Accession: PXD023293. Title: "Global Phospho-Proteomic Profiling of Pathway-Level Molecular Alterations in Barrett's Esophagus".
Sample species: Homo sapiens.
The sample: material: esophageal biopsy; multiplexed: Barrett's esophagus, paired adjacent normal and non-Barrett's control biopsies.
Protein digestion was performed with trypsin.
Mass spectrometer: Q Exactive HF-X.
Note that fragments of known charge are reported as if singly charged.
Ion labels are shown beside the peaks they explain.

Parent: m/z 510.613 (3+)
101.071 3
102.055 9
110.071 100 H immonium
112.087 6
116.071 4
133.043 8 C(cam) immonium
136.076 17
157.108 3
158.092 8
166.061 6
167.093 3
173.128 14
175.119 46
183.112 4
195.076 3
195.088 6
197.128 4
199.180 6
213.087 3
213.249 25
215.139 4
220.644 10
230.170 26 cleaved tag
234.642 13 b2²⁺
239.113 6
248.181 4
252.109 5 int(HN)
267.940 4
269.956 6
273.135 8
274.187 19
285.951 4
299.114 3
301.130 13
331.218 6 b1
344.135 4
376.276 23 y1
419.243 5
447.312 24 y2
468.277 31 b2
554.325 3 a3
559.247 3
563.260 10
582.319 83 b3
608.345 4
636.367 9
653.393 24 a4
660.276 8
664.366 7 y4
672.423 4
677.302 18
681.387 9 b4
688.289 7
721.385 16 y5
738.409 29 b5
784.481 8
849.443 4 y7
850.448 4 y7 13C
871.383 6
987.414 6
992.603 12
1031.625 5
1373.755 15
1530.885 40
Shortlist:
- (tmt)-THNVGAGGC(cam)AK(tmt)	almost certain, 99%
Mods: a TMT 6/10/11-plex tag on the N-terminus, carbamidomethylation on C9 and a TMT 6/10/11-plex tag on K11
Elemental formula: C58[13C]8H110N18[15N]2O19S
Bond coverage: 9 of 10
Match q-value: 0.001
Organism: Homo sapiens
Measured neutral mass: 1528.817 Da
Termini: one end was not made by the enzyme
Order not fixed by the main ion series: G8-C9